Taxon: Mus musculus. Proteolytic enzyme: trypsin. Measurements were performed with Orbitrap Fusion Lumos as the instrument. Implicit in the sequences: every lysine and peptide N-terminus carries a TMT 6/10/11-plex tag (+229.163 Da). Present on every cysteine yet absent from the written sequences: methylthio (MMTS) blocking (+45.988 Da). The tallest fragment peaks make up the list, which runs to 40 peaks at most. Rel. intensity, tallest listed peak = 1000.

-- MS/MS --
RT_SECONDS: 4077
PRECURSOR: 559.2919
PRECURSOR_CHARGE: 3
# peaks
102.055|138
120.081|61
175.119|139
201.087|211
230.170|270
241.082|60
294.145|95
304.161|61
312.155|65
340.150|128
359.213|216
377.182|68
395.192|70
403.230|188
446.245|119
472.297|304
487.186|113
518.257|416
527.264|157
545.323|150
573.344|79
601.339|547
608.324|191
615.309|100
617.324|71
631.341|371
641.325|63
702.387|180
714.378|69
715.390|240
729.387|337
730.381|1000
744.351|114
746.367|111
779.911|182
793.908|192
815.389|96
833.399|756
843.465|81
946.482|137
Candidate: ELEELSERLEEA [tentative, 50%]; ELEEISERLEEA [tentative, 50%]
The I/L forms fit the peaks equally well.
Neutral mass: 1674.854 Da
Annotation (top candidate): 730.381 [b4+], 833.399 [y7+], 601.339 [b3+], 729.387 [b10++], 472.297 [b2+], 230.170 [tag ion], 359.213 [b1+], 201.087 [y2-H2O+], 793.908 [b11++], 608.324 [b8++], 702.387 [a4+], 102.055 [immonium E], 946.482 [y8+], 746.367 [y6+], 815.389 [y7-H2O+], 843.465 [b5+], 573.344 [a3+], 617.324 [y5+]